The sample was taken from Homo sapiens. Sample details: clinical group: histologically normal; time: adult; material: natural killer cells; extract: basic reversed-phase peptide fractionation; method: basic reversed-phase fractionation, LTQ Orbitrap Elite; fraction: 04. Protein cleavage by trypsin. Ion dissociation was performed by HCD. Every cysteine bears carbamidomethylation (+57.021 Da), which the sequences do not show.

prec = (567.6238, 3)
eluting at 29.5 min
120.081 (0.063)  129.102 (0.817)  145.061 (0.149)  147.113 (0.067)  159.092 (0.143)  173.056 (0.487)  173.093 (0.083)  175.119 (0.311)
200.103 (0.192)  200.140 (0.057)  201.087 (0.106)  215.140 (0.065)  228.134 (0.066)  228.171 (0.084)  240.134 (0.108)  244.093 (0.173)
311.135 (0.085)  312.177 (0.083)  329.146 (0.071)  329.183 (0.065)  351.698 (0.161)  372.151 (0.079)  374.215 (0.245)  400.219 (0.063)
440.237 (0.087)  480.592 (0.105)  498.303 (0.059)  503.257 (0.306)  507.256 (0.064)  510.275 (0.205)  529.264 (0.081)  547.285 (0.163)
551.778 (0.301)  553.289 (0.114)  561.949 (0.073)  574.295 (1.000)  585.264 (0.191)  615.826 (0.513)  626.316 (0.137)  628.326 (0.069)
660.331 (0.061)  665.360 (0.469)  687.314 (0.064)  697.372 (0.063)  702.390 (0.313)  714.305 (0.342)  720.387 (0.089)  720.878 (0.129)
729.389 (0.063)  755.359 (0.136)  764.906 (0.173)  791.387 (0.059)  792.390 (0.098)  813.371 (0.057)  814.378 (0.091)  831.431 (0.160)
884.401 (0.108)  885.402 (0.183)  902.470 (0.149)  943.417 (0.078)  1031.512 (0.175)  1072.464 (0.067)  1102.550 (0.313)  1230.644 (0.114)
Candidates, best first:
#1 (carb)-EAQVKAEAEKAEAQR, probability 99%
Mods: carbamylation on the N-terminus | Calculated mass: 1699.8489 Da | Error: +0.4 ppm | Backbone bonds with an ion: 13 of 14 | Observed mass: 1699.850 Da | Residues the ladder does not order: A13-Q14
What each peak is:
y1	175.119
y3	374.215
y4	503.257
y5	574.295
y6	702.390
y6 2+	351.698
y7	831.431
y8	902.470
y9	1031.512
y10	1102.550
y10 2+	551.778
y11	1230.644
y11 2+	615.826
y12 2+	665.360
y13 2+	729.389
y14 2+	764.906
y14 3+	510.275
b1	173.056
b2	244.093
b3	372.151
y9-H2O 2+	507.256
y13-H2O 2+	720.387
y13-NH3 2+	720.878
b14-NH3 2+	755.359
a1	145.061
p-NH3 3+	561.949
internal AE-CO	173.093
internal AQ	200.103
internal KA	200.140
internal AE	201.087
internal QV	228.134
internal VK	228.171
internal EAQ-H2O	311.135
internal EAQ	329.146
internal KAE	329.183
internal KAEA	400.219